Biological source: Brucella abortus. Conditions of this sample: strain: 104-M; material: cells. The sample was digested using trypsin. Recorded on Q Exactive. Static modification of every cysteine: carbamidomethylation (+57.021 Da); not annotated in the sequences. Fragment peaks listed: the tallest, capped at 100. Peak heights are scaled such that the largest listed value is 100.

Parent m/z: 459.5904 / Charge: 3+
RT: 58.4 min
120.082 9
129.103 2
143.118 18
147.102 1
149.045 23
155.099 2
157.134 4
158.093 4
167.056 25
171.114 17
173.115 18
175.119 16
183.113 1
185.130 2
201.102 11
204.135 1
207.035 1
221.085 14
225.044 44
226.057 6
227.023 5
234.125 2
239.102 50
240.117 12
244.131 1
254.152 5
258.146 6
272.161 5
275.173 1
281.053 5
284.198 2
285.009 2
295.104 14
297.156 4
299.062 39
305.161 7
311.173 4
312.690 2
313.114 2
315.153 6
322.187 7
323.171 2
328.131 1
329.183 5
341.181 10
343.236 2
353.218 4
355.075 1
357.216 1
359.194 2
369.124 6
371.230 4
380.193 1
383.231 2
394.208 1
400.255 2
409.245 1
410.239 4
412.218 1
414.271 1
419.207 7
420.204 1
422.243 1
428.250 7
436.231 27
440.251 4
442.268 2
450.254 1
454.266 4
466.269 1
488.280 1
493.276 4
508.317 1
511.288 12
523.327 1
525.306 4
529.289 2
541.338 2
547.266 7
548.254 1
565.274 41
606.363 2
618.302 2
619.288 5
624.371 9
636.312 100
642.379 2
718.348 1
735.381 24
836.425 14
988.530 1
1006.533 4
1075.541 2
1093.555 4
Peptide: VALSGLTVAENFR (secure, 99%)
Elemental formula: C61H101N17O19; Theoretical neutral mass: 1375.7460 Da; Error: +2.5 ppm; Share of listed intensity explained: 51%; Protein: ATP synthase subunit beta (atpD, Q57B88); Species: Brucella abortus; Order not fixed by the main ion series: V1-A2
What each peak is: 120.082 = immonium F, 143.118 = a(2), 157.134 = int(AL-CO), 158.093 = y(1)-NH3, 171.114 = b(2), 175.119 = y(1), 185.130 = int(AL), 254.152 = int(ALS-H2O), 258.146 = int(LSG), 272.161 = int(ALS), 284.198 = b(3), 305.161 = y(2)-NH3, 322.187 = y(2), 329.183 = int(ALSG), 343.236 = a(4), 353.218 = b(4)-H2O, 359.194 = int(SGLT), 371.230 = b(4), 400.255 = a(5), 410.239 = b(5)-H2O, 419.207 = y(3)-NH3, 428.250 = b(5), 436.231 = y(3), 523.327 = b(6)-H2O, 541.338 = b(6), 547.266 = y(4)-H2O, 548.254 = y(4)-NH3, 565.274 = y(4), 618.302 = y(5)-H2O, 619.288 = y(5)-NH3, 624.371 = b(7)-H2O, 636.312 = y(5), 642.379 = b(7), 718.348 = y(6)-NH3, 735.381 = y(6), 836.425 = y(7), 988.530 = y(9)-H2O, 1006.533 = y(9), 1093.555 = y(10)